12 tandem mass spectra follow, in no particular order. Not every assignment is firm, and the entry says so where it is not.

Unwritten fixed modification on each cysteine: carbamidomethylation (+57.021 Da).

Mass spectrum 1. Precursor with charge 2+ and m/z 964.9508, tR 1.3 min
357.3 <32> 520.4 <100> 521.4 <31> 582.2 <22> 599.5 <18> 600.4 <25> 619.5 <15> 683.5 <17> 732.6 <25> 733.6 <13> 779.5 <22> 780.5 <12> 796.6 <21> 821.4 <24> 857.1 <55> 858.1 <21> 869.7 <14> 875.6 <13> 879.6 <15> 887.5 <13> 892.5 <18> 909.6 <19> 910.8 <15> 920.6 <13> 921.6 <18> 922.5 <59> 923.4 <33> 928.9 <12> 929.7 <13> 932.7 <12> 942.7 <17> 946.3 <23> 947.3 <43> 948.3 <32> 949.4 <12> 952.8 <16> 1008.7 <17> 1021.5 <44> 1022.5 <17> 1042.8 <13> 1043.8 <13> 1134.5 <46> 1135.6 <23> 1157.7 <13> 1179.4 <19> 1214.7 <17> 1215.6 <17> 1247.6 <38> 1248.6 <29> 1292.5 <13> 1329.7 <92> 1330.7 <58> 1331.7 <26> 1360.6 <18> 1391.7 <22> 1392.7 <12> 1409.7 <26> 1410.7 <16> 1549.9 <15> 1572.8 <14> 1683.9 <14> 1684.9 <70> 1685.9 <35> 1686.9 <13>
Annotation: 357.3 y3 +PIK; 520.4 y4 +Y; 619.5 y5 +V; 732.6 y6 +L; 879.6 y7 +F; 1042.8 y8 +Y; 1157.7 y9 +D; 1214.7 y10 +G; 1329.7 y11 +N[Deamidated]; 1549.9 y13 +GY; 857.1 y14^2 +Y; 600.4 b5; 887.5 b8 +N[Deamidated]GD; 1409.7 b12; 1572.8 b13 +Y; 582.2 b5-H2O; 1179.4 b10-H2O; 1292.5 b11-H2O; 1391.7 b12-H2O; 521.4 y4+i; 733.6 y6+i; 1330.7 y11+i; 1392.7 b12-H2O+i; 1410.7 b12+i
Plausible peptides:
1. ESYGYN[Deamidated]GDYFLVYPIK - very likely
Mods: deamidation on N6 | Explained intensity: 42% | Backbone bonds with an ion: 11 of 15 | Neutral mass: 1927.887 Da

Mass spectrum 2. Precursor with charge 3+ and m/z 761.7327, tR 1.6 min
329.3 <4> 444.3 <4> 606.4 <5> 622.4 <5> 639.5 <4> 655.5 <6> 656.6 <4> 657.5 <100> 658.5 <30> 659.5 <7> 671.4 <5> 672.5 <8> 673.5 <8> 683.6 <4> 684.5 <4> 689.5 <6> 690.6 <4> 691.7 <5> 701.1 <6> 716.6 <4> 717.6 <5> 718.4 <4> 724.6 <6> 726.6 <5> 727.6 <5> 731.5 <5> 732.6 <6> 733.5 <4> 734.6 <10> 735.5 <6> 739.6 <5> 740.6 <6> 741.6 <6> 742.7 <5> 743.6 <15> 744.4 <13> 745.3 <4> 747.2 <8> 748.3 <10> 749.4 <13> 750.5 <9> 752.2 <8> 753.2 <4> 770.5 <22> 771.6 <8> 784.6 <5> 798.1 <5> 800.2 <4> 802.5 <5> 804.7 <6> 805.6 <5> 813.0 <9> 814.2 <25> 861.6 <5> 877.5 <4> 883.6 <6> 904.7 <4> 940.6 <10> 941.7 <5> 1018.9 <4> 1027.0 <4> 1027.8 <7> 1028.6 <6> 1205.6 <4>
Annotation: 657.5 y6; 770.5 y7 +I; 883.6 y8 +I; 940.6 y9 +G; 606.4 b5; 734.6 b6 +K; 672.5 b11^2; 814.2 b14^2 +GII; 639.5 y6-H2O; 748.3 b13-H2O^2; 658.5 y6+i; 735.5 b6+i; 771.6 y7+i; 941.7 y9+i
Plausible peptides:
1. LDYTLKPM[Dioxidation]DFSGIIPALQTK - long shot
Neutral mass: 2282.176 Da

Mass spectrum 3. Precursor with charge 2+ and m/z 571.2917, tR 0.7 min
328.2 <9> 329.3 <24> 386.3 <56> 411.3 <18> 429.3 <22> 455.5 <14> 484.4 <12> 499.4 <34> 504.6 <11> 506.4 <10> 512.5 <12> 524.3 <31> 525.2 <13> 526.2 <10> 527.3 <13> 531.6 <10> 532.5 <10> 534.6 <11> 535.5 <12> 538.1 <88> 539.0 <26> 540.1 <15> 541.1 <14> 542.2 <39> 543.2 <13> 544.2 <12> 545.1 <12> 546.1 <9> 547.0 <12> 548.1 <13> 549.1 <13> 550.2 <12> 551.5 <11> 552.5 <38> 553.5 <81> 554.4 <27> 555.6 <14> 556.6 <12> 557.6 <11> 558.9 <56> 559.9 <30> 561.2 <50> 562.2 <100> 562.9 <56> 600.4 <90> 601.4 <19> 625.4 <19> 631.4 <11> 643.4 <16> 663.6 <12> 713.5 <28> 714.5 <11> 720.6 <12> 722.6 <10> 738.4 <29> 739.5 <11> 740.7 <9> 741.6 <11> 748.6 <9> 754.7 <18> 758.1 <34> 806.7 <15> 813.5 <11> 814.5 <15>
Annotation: 329.3 y3 +GPR; 386.3 y4 +G; 499.4 y5 +I; 600.4 y6 +T; 713.5 y7 +L; 814.5 y8 +T; 328.2 b3 +[Delta:H(2)C(2)]-EGD; 429.3 b4 +T; 542.2 b5 +L; 643.4 b6 +T; 813.5 b8 +IG; 411.3 b4-H2O; 524.3 b5-H2O; 625.4 b6-H2O; 738.4 b7-H2O; 562.2 prec-H2O^2; 525.2 b5-H2O+i; 543.2 b5+i; 601.4 y6+i; 714.5 y7+i; 739.5 b7-H2O+i
Plausible peptides:
1. [Delta:H(2)C(2)]-EGDTLTIGGPR - likely
Neutral mass: 1140.569 Da

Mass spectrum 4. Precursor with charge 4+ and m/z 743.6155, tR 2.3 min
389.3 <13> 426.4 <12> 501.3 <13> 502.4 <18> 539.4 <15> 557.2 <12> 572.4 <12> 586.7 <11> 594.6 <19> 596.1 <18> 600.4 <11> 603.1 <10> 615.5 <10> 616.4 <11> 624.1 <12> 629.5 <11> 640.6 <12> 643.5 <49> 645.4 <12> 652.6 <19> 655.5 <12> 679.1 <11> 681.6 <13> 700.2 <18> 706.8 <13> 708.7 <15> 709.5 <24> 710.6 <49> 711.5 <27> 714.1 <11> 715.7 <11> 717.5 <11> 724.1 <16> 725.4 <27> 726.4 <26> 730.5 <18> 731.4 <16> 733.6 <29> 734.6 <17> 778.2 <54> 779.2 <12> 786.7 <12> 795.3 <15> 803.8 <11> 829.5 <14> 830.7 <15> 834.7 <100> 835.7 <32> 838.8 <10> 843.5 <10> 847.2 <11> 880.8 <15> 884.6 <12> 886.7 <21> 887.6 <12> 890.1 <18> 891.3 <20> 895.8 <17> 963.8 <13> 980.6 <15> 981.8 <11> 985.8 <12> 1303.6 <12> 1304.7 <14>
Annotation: 389.3 y3 +VDR; 615.5 y5 +II; 730.5 y6 +D; 843.5 y7 +L; 980.6 y8 +H; 640.6 y11^2 +GEL; 714.1 y12^2 +M[Oxidation]; 778.2 y14^2 +AG; 834.7 y15^2 +I; 891.3 y16^2 +I; 1303.6 b11; 829.5 b7-H2O; 502.4 y4 or b4
Plausible peptides:
1. VWTDEESNQTIIAGM[Oxidation]GELHLDIIVDR isolated at M+1 - very likely
Mods: oxidation on M15 | Explained intensity: 27% | Backbone bonds with an ion: 10 of 25 | Neutral mass: 2970.433 Da (M+1 peak)

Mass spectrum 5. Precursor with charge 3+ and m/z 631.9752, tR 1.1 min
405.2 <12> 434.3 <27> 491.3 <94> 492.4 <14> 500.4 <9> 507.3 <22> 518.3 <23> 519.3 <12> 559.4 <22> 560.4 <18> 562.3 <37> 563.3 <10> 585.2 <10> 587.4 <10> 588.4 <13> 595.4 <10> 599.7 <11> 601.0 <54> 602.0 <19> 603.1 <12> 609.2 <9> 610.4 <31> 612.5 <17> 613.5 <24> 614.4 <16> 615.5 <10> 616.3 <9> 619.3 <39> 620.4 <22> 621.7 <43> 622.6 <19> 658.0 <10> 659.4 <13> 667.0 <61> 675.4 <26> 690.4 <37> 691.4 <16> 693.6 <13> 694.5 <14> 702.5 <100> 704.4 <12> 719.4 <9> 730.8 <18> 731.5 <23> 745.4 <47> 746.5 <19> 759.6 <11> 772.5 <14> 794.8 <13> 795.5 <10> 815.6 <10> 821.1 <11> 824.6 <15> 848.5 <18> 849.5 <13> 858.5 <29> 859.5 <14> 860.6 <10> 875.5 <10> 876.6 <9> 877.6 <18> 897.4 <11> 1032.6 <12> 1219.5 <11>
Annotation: 434.3 y4; 491.3 y5 +G; 562.3 y6 +A; 694.5 y15^2; 824.6 y17^2 +MQ[Deamidated]; 507.3 b4; 667.0 b13^2; 702.5 b14^2 +A; 759.6 b16^2 +GG; 745.4 b7-NH3; 658.0 b13-H2O^2; 610.4 b12^2 or y13^2; 675.4 y7 or b6; 492.4 y5+i; 563.3 y6+i; 746.5 b7-NH3+i
Plausible peptides:
1. VFMQ[Deamidated]PASEGTGIIAGGAMR - likely
Neutral mass: 1892.904 Da

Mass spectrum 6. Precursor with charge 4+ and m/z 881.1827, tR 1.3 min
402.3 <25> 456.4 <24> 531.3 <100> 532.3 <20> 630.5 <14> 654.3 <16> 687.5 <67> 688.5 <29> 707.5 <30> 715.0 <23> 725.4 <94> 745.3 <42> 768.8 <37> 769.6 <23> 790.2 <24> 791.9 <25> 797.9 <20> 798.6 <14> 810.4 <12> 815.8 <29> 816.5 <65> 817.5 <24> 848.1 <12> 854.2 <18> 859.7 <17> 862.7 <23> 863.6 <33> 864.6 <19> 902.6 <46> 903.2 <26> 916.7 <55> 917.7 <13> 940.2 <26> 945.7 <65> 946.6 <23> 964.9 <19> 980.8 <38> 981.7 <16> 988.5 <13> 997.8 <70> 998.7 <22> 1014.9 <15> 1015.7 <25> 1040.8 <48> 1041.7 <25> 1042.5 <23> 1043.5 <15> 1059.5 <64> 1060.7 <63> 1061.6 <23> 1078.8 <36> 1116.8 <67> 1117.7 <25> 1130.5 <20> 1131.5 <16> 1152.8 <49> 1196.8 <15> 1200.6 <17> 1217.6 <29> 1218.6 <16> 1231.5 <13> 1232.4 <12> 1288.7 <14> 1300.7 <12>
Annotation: 402.3 y3 +NLR; 531.3 y4 +E; 630.5 y5 +V; 687.5 y6 +G; 816.5 y7 +E; 1059.5 y9 +NE; 1130.5 y10 +A; 1217.6 y11 +S; 1015.7 y20^2; 790.2 b14^2; 916.7 b17^2 +PGV; 707.5 b20^3 +GAC; 745.3 b21^3 +L; 1152.8 b22^2 +A; 768.8 b22^3; 902.6 b26^3; 997.8 b29^3 +EGV; 1040.8 b30^3 +E; 1078.8 b31^3 +N; 1200.6 y11-NH3; 980.8 b19^2 or y28^3; 1288.7 y12 or b25^2; 532.3 y4+i; 688.5 y6+i; 817.5 y7+i; 1131.5 y10+i; 1218.6 y11+i
Plausible peptides:
1. ARPEQNFLGIEVHSPGVGACLASANEEGVENLR isolated at M+1 - very likely
Mods: only the fixed ones | Explained intensity: 52% | Backbone bonds with an ion: 14 of 32 | Neutral mass: 3520.702 Da (M+1 peak)

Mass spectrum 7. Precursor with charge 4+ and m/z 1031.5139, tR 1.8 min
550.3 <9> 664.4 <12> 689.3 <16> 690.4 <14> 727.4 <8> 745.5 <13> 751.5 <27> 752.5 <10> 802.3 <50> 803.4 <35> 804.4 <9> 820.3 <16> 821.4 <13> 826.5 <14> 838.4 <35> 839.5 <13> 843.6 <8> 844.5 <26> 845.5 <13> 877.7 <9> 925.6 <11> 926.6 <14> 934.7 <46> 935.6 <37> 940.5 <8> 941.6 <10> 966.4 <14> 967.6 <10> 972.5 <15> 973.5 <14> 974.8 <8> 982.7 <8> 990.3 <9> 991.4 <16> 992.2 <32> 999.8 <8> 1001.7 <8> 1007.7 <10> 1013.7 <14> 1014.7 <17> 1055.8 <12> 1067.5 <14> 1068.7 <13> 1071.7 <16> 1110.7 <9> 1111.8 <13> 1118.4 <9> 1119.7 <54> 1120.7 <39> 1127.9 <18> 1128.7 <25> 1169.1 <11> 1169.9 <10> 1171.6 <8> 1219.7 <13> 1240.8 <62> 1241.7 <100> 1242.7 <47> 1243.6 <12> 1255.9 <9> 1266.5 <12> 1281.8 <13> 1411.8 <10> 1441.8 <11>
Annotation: 550.3 y4; 664.4 y5 +N; 751.5 y6 +S; 838.4 y7 +S; 966.4 y8 +Q; 1067.5 y9 +T; 877.7 y15^2; 1055.8 y18^2 +QLD; 1119.7 y19^2 +Q; 1169.1 y20^2 +V; 1219.7 y21^2 +T; 745.5 b8; 844.5 b9 +V; 972.5 b10 +Q; 1007.7 b21^2; 1071.7 b22^2 +Q; 727.4 b8-H2O; 934.7 b20-H2O^2; 1281.8 y11 or b26-H2O^2; 752.5 y6+i; 839.5 y7+i; 845.5 b9+i
Plausible peptides:
1. SSVTEGALVQN[Deamidated]GQASALATVQQLDPIYVDVTQSSNDFLR - toss-up
2. SSVTEGALVQNGQASALATVQQLDPIYVDVTQSSNDFLR isolated at M+1 - long shot
3. SSVTEGALVQNGQ[Deamidated]ASALATVQQLDPIYVDVTQSSNDFLR - long shot
4. SSVTEGALVQ[Deamidated]NGQASALATVQQLDPIYVDVTQSSNDFLR - long shot
Neutral mass: 4122.026 Da

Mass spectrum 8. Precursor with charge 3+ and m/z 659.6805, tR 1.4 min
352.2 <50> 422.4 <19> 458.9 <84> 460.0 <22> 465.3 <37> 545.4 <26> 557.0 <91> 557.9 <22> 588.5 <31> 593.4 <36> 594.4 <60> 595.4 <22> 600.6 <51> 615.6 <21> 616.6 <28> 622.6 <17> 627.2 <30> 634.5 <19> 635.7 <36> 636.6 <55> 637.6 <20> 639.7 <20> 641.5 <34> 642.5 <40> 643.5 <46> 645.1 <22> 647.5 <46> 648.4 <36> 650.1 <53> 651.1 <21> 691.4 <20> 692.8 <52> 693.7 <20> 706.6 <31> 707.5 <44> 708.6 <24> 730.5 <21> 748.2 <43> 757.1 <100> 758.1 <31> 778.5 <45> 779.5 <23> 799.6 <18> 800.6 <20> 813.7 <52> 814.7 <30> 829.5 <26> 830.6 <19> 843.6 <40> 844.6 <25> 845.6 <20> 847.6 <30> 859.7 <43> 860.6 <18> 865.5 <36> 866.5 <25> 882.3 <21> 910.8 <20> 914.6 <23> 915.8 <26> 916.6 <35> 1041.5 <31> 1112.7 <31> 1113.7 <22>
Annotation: 593.4 y4; 706.6 y5 +I; 843.6 y6 +H; 422.4 y6^2; 914.6 y7 +A; 1112.7 y9 +PT; 557.0 y9^2; 600.6 y10^2 +S; 757.1 y13^2 +ELA; 813.7 y14^2 +I; 882.3 y15^2 +H; 588.5 y15^3; 910.8 y16^2 +G; 352.2 b3 +[Delta:H(2)C(2)]-MGH; 465.3 b4 +I; 594.4 b5 +E; 707.5 b6 +L; 778.5 b7 +A; 865.5 b8 +S; 636.6 b12^2; 859.7 b15^2 +IWF; 692.8 b13^2 or y12^2; 595.4 b5+i; 708.6 b6+i; 779.5 b7+i; 844.6 y6+i; 866.5 b8+i; 1113.7 y9+i
Plausible peptides:
1. [Delta:H(2)C(2)]-MGHIELASPTAHIWFLK - very likely
Mods: an acetaldehyde adduct on the N-terminus | Explained intensity: 51% | Backbone bonds with an ion: 13 of 16 | Neutral mass: 1976.020 Da

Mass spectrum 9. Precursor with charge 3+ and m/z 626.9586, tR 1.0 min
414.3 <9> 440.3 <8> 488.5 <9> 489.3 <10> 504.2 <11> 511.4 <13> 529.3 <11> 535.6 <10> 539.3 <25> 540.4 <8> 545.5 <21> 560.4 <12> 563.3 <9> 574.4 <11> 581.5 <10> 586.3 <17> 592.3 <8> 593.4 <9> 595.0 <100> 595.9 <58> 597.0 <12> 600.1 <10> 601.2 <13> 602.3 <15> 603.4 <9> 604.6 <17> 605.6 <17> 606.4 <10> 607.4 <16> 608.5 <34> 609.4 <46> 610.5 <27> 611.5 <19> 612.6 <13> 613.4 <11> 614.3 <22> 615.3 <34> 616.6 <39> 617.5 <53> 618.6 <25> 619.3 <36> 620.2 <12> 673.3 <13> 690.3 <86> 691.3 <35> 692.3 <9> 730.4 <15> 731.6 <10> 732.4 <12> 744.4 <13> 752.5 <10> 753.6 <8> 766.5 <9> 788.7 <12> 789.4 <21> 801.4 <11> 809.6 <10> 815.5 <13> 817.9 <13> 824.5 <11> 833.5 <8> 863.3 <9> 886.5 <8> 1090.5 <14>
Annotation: 504.2 y5; 619.3 y6 +D; 690.3 y7 +A; 789.4 y8 +V; 574.4 y11^2 +MLN; 732.4 b6; 863.3 b7 +M; 1090.5 b9 +LN; 595.0 b10^2 +V; 602.3 y6-NH3; 673.3 y7-NH3; 817.9 y15^2 or b15^2; 620.2 y6+i; 691.3 y7+i
Plausible peptides:
1. MIQEQ[Deamidated]TMLNVADNSGAR - toss-up
2. MIQ[Deamidated]EQTMLNVADNSGAR - toss-up
Localization is not certain.
Neutral mass: 1877.854 Da

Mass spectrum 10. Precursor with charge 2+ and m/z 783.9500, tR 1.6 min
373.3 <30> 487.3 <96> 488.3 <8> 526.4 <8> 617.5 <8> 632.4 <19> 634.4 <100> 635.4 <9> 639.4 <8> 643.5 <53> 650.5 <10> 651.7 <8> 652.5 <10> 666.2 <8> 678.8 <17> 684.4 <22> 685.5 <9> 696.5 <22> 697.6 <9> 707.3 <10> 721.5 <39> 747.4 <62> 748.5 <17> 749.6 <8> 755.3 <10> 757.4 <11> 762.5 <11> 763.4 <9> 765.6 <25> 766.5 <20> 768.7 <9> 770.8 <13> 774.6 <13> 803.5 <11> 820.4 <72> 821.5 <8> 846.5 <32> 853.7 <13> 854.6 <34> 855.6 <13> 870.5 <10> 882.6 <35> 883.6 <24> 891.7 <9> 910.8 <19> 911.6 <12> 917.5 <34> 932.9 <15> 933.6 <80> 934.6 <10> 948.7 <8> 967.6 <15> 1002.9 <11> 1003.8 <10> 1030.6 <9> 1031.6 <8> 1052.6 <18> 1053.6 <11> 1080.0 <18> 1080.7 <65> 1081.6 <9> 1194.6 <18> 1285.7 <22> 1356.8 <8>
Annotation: 373.3 y3 +PTR; 487.3 y4 +N; 634.4 y5 +F; 747.4 y6 +L; 846.5 y7 +V; 917.5 y8 +A; 1030.6 y9 +L; 1285.7 y12 +PAS; 643.5 y12^2; 1356.8 y13 +A; 650.5 b7; 721.5 b8 +A; 820.4 b9 +V; 933.6 b10 +L; 1080.7 b11 +F; 1194.6 b12 +N; 617.5 y5-NH3; 632.4 b7-H2O; 488.3 y4+i; 635.4 y5+i; 748.5 y6+i; 821.5 b9+i; 934.6 b10+i; 1031.6 y9+i; 1081.6 b11+i
Plausible peptides:
1. [Delta:H(2)C(2)]-IAAPASLAVLFNPTR - very likely
Mods: an acetaldehyde adduct on the N-terminus | Explained intensity: 60% | Backbone bonds with an ion: 9 of 14 | Neutral mass: 1565.885 Da

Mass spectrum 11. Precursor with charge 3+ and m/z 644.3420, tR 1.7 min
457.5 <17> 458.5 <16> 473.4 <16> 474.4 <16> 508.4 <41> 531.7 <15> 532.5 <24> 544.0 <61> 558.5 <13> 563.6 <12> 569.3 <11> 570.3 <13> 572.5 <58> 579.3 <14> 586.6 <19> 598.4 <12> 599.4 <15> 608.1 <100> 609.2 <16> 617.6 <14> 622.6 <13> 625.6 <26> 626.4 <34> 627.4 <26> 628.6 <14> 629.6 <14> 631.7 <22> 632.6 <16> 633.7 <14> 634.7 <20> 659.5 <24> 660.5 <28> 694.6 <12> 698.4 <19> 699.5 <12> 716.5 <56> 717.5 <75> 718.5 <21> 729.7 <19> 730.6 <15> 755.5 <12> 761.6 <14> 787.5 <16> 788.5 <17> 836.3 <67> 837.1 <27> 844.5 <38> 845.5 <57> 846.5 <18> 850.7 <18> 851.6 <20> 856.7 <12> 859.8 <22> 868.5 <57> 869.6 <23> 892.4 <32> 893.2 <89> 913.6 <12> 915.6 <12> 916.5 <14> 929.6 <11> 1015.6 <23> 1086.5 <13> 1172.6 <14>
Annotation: 474.4 y4; 660.5 y5 +W; 717.5 y6 +G; 788.5 y7 +A; 845.5 y8 +G; 916.5 y9 +A; 532.5 y10^2 +F; 617.6 y12^2 +GI; 569.3 b5; 698.4 b6 +E; 755.5 b7 +G; 868.5 b8 +I; 1015.6 b9 +F; 508.4 b9^2; 544.0 b10^2 +A; 572.5 b11^2 +G; 608.1 b12^2 +A; 836.3 b16^2; 893.2 b17^2 +I; 729.7 b14^2 or y14-H2O^2; 718.5 y6+i; 846.5 y8+i; 869.6 b8+i
Plausible peptides:
1. IVNELEGIFAGAGWN[Deamidated]VIK - very likely
Mods: deamidation on N15 | Explained intensity: 53% | Backbone bonds with an ion: 12 of 17 | Neutral mass: 1930.004 Da

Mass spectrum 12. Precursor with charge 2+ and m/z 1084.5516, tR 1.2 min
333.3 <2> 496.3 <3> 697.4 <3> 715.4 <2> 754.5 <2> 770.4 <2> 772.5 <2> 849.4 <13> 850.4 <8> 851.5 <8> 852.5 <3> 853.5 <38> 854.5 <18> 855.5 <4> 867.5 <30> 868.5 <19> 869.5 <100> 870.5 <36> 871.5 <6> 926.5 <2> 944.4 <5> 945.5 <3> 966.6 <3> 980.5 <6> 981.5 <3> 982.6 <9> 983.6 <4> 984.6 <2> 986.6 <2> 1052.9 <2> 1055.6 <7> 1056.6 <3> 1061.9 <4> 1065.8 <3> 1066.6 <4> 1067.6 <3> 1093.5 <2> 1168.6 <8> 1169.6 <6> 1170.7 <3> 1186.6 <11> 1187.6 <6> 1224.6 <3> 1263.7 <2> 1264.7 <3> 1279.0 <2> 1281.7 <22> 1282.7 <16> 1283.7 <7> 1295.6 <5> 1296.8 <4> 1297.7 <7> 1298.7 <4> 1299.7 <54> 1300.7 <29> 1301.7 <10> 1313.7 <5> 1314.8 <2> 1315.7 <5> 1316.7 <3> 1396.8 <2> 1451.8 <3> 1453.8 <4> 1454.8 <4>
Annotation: 333.3 y3 +SVK; 496.3 y4 +Y; 772.5 y6 +P[Oxidation]Y; 869.5 y7 +P; 982.6 y8 +I; 1224.6 y10 +EI; 1453.8 y12 +TQ; 715.4 b7; 944.4 b9 +TQ; 1186.6 b11 +EI; 1299.7 b12 +I; 1396.8 b13 +P; 754.5 y6-H2O; 697.4 b7-H2O; 926.5 b9-H2O; 1055.6 b10-H2O; 1168.6 b11-H2O; 1281.7 b12-H2O; 870.5 y7+i; 945.5 b9+i; 983.6 y8+i; 1187.6 b11+i; 1300.7 b12+i; 1454.8 y12+i
Plausible peptides:
1. SLTEQGVTQEIIPP[Oxidation]YYSVK - long shot
Neutral mass: 2167.089 Da

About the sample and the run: The proteins had been digested by trypsin. Note that the instrument was LTQ Orbitrap Velos. The fragment scans are low resolution (about ±0.5 m/z).